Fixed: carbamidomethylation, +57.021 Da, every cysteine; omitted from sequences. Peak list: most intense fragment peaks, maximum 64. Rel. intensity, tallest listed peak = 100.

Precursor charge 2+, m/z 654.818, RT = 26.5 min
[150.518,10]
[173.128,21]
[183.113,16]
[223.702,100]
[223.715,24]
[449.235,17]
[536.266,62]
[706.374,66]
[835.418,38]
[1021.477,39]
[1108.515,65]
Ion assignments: [(706.374, "y8"), (1108.515, "y12"), (536.266, "y6"), (1021.477, "y11"), (835.418, "y9"), (173.128, "a2"), (449.235, "y5"), (183.113, "b2-H2O")]
Top candidate: VTSGEEGISSASGK (highly likely, 90%)
Theoretical neutral mass: 1307.6205 Da | Cleavages seen: 6 of 13 | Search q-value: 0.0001 | Order not fixed by the main ion series: V1-T2, G4-E5, G7-I8, S10-K14

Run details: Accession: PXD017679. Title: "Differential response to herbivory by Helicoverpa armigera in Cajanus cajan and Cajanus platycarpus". Taxonomy: Cajanus cajan. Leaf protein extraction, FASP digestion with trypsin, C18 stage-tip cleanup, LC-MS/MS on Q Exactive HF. Experimental condition: material: leaf. Cleavage enzyme: trypsin. Measured on Q Exactive HF.